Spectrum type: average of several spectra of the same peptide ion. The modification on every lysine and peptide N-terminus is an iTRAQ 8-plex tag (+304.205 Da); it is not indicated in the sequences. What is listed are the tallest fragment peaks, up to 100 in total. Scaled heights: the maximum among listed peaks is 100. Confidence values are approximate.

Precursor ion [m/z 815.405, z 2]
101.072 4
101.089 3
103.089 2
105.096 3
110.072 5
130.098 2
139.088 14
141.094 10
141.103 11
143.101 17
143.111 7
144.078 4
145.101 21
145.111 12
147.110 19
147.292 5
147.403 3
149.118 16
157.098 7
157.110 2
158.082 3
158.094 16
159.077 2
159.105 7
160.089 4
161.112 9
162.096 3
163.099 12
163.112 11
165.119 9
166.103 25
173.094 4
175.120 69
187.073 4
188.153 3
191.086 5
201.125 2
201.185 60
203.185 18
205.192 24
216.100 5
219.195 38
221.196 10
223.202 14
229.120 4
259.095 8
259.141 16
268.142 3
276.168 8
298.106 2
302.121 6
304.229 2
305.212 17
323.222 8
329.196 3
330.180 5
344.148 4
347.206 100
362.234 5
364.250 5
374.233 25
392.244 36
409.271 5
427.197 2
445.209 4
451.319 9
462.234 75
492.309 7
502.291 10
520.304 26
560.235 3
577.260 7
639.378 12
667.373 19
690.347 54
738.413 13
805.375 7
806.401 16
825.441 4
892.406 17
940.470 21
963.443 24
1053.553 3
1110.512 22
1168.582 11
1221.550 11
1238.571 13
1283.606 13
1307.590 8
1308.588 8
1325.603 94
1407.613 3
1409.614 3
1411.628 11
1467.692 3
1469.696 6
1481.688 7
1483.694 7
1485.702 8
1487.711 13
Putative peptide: SQFASDLDDATR
Assignment confidence: 99%
Also possible: none
Chemical formula: C61[13C]7H108N19[15N]O26
Monoisotopic mass: 1628.7949 Da
Intensity explained: 53%
Protein match: ATP synthase subunit alpha (atpA, P0ABB0)
Residues the ladder does not order: none
Fragment ions: y1 at 175.120, y2 at 276.168, y3 at 347.206, y4 at 462.234, y5 at 577.260, y6 at 690.347, y7 at 805.375, y8 at 892.406, y9 at 963.443, y10 at 1110.512, y11 at 1238.571, b1 at 392.244, b2 at 520.304, b3 at 667.373, b4 at 738.413, b5 at 825.441, b6 at 940.470, b7 at 1053.553, b8 at 1168.582, b9 at 1283.606, y1-H2O at 157.110, y1-NH3 at 158.094, y2-NH3 at 259.141, y3-H2O at 329.196, y3-NH3 at 330.180, y4-NH3 at 445.209, y5-NH3 at 560.235, y11-NH3 at 1221.550, b2-H2O at 502.291, a1 at 364.250, a2 at 492.309, a3 at 639.378, precursor-H2O^2+ at 806.401, int AT-CO at 145.101, int AS at 159.077, int AT at 173.094, int DA at 187.073, int DL-CO at 201.125, int DL at 229.120, int DLD at 344.148, imm Q at 101.072, intact tag at 305.212

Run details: The analysed material came from Escherichia coli. Fragmented by HCD.